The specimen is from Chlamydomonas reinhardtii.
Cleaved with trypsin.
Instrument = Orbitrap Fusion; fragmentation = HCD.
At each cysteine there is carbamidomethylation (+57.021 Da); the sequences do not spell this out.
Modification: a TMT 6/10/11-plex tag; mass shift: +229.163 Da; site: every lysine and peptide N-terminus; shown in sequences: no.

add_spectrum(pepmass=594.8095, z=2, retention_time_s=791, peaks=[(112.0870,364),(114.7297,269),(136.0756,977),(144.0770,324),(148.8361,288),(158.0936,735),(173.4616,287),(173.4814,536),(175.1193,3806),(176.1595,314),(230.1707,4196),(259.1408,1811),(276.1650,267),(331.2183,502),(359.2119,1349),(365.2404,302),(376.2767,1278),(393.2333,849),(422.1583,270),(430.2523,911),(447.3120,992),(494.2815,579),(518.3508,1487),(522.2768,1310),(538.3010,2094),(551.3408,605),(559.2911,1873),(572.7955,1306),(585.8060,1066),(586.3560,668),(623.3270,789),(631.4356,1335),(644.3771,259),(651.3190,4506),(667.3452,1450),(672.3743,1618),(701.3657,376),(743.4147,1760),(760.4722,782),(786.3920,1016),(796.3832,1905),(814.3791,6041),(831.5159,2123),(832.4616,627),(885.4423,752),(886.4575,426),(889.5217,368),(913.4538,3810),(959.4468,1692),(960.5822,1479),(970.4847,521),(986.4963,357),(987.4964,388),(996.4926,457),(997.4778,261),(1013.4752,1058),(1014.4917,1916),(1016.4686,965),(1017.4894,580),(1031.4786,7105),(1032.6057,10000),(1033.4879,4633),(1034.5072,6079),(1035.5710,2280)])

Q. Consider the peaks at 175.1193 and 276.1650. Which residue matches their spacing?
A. Gap of 101.0457 observed, consistent with residue mass 101.0477 for threonine (T).

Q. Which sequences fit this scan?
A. YEEYVTR
How sure: 99%
Next best: none

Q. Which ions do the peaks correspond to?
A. {"112.0870": "imm. R-17", "136.0756": "imm. Y", "158.0936": "y1-17", "175.1193": "y1", "230.1707": "tag ion", "259.1408": "y2-17", "276.1650": "y2", "365.2404": "a1", "393.2333": "b1", "422.1583": "int(EEY)", "494.2815": "a2", "522.2768": "b2", "538.3010": "y4", "585.8060": "prec-18^2", "623.3270": "a3", "651.3190": "b3", "667.3452": "y5", "786.3920": "a4", "796.3832": "y6", "814.3791": "b4", "913.4538": "b5", "996.4926": "b6-18", "1014.4917": "b6"}